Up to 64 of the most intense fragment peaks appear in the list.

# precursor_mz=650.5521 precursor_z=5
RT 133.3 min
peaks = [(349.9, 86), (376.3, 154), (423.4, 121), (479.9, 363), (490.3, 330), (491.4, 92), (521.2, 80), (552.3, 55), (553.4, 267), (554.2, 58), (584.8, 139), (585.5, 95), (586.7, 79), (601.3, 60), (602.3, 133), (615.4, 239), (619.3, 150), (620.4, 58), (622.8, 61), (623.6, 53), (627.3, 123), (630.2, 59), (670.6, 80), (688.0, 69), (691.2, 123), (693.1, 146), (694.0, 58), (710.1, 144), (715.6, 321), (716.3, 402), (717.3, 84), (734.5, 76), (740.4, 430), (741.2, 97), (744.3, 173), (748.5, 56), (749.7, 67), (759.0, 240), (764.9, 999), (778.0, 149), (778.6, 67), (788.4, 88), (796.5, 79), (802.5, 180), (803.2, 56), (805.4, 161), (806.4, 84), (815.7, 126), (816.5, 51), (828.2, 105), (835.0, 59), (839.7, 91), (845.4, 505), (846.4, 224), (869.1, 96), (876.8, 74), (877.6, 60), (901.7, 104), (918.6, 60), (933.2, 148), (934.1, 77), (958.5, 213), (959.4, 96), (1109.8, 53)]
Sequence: (tmt)-AQDTAELFFEDVRLPANALLGEENK(tmt)
Chance of being right: 0.99
Also possible: -
PTMs: a TMT 6/10/11-plex tag on the N-terminus and a TMT 6/10/11-plex tag on K25; Molecular formula: C139[13C]8H232N34[15N]2O46; Monoisotopic mass: 3247.7131 Da; Precursor error: +3.4 ppm; Protein match: Long-chain specific acyl-CoA dehydrogenase, mitochondrial (Acadl, P51174); Species: Mus musculus; Neutral mass: 3247.724 Da; Order not shown by the fragments: A1-A5, F9-R13, P15-A18
Ion assignments: [(376.3, "y1 +K(tmt)"), (490.3, "y2 +N"), (619.3, "y3 +E"), (748.5, "y4 +E"), (805.4, "y5 +G"), (918.6, "y6 +L"), (693.1, "y11++"), (749.7, "y12++ +L"), (715.6, "y17+++"), (716.3, "b5"), (845.4, "b6 +E"), (958.5, "b7 +L"), (479.9, "b7++"), (553.4, "b8++ +F"), (933.2, "b14++"), (1109.8, "b18++"), (601.3, "y3-H2O"), (602.3, "y3-NH3"), (788.4, "y5-NH3"), (627.3, "b4-H2O"), (491.4, "y2 iso1"), (620.4, "y3 iso1"), (717.3, "b5 iso1"), (806.4, "y5 iso1"), (846.4, "b6 iso1"), (959.4, "b7 iso1")]

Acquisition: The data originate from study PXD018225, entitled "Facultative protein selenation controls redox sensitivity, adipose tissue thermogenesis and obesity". Species: Mus musculus. Tissue homogenized with TCEP and iodoacetamide or NEM alkylation, LysC/trypsin digestion, C18 SPE; nanoLC C18 180 min gradient, data-dependent MS/MS on Orbitrap (Fusion/Velos), some experiments with TMT SPS-MS3 quantitation. Proteins were cut into peptides with trypsin. The peptide ions were fragmented by CID; the mass spectrometer was LTQ Orbitrap Velos. The fragment scans are low resolution (about ±0.5 m/z).